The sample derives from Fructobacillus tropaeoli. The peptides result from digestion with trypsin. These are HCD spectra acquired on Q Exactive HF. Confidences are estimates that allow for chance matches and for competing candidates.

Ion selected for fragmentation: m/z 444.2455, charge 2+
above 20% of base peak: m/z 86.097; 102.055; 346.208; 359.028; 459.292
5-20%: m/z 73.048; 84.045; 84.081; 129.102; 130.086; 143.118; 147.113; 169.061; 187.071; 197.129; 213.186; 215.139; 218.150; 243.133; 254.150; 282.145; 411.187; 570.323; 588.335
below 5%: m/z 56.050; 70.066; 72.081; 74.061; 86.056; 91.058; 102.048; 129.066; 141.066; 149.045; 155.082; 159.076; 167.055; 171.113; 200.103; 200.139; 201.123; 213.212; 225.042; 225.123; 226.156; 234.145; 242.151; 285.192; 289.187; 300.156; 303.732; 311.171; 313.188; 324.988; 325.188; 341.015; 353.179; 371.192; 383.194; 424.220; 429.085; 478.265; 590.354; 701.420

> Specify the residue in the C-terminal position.
K, lysine.

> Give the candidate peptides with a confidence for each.
EGLEIGAAK
How sure: 99%

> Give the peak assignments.
84.05,Imm-E-H2O
84.08,Imm-K-NH3
86.10,Imm-L/I
102.06,a1
129.07,internal GA
129.10,y1-H2O
130.09,y1-NH3
143.12,internal GL-CO
147.11,y1
159.08,a2
169.06,b2-H2O
171.11,internal GL
187.07,b2
200.10,internal GAA
200.14,y2-H2O
201.12,y2-NH3
215.14,internal LE-CO
218.15,y2
225.12,internal LE-H2O
242.15,internal IGA
243.13,internal LE
282.15,b3-H2O
289.19,y3
300.16,b3
313.19,internal IGAA
346.21,y4
371.19,internal EIGA
411.19,b4-H2O
459.29,y5
570.32,y6-H2O
588.34,y6
701.42,y7

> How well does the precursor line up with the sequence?
Taking 444.2453 as the calculated m/z, the error equals +0.5 ppm.

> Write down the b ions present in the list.
b2 and b3.

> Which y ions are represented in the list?
y1, y2, y3, y4, y5, y6 and y7.